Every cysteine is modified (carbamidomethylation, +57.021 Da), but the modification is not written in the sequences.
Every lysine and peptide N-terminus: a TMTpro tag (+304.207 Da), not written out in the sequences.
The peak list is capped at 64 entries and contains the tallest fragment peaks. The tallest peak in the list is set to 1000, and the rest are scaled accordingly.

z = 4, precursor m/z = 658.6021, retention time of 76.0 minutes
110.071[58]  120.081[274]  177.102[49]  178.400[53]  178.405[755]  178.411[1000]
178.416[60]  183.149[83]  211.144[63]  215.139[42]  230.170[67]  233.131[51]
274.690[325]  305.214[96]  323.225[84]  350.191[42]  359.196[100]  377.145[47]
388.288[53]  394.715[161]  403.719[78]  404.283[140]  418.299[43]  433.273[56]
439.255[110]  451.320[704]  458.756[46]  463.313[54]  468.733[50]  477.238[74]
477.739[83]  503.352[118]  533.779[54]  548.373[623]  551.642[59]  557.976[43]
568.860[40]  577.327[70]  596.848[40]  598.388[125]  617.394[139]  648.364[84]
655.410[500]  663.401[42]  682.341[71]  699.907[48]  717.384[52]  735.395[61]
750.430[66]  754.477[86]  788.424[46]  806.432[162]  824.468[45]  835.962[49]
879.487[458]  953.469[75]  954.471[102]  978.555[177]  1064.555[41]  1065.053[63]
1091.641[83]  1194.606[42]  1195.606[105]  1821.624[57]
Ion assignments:
* 451.320 = y1 +K
* 548.373 = y2 +P
* 274.690 = y2++
* 663.401 = y3 +D
* 750.430 = y4 +S
* 404.283 = b1 +V
* 503.352 = b2 +V
* 617.394 = b4 +GG
* 879.487 = b6 +FD
* 978.555 = b7 +V
* 1091.641 = b8 +L
* 377.145 = GGFD internal
* 120.081 = immonium F
* 305.214 = whole tag
Best match: VVGGFDVLTAM[Oxidation]ENVESDPK
Confidence: secure
Alternatives: none found
Modified residues: oxidation on M11 | Calculated mass: 2630.3759 Da | Error: +1.3 ppm | Intensity explained: 38% | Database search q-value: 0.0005 | Neutral mass: 2630.379 Da

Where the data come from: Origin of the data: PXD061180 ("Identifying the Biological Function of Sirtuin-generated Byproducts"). Species of origin: Homo sapiens. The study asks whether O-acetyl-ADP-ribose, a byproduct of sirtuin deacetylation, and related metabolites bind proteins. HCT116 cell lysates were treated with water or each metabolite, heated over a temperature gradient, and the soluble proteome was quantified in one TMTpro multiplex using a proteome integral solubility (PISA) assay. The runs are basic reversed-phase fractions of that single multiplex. Protease used: trypsin. The instrument in this experiment was Orbitrap Fusion Lumos; ions were fragmented by HCD.